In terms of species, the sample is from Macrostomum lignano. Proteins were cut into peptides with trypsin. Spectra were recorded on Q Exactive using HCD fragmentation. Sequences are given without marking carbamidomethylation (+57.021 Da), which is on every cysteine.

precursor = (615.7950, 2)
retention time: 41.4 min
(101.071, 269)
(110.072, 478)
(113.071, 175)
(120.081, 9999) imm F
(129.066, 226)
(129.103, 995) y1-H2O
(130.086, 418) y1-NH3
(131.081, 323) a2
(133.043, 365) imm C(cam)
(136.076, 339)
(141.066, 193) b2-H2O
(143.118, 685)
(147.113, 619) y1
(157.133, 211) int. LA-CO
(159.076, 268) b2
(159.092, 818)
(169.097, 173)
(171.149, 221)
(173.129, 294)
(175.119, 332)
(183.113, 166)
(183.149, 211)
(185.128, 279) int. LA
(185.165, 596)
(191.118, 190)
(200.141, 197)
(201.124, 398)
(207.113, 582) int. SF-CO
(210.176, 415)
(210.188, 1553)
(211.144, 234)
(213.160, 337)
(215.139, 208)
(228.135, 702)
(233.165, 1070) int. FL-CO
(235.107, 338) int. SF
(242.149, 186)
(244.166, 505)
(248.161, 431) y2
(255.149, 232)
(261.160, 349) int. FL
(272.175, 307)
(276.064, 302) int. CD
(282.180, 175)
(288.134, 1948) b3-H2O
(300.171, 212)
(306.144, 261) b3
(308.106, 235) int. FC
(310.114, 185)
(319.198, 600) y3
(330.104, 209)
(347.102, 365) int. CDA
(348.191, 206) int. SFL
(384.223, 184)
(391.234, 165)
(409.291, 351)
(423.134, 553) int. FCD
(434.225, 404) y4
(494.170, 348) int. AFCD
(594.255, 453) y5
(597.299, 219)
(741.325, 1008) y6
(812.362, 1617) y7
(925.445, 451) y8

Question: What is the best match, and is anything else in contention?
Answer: ASFLAFCDATK
Estimated confidence: secure

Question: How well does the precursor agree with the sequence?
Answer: +0.3 ppm, based on a calculated m/z of 615.7948.

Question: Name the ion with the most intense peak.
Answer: The annotation at m/z 120.081 is imm F, which stands for the immonium ion of phenylalanine.

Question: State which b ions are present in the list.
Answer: b2 and b3.

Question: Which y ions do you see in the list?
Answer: y1, y2, y3, y4, y5, y6, y7 and y8.